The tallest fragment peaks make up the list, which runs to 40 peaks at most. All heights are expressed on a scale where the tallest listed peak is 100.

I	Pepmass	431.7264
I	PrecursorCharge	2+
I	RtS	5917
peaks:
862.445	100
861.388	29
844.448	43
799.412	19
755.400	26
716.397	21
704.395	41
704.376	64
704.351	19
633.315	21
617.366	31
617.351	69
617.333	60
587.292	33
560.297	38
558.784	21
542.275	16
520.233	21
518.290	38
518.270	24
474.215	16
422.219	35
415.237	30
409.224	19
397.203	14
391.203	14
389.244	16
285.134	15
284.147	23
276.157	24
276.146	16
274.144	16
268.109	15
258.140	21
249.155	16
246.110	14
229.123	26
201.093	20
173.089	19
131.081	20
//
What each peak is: 276.157 [y2], 389.244 [y3], 518.290 [y4], 617.351 [y5], 704.376 [y6], 246.110 [b2], 474.215 [b4], 587.292 [b5], 131.081 [a1]
Putative peptide: [+57.0215]-TSVEIEK
Confidence in the match: 0.80
Precursor neutral mass: 861.438 Da

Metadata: Experimental condition: organism: Helicobacter pylori. The sample was digested using trypsin.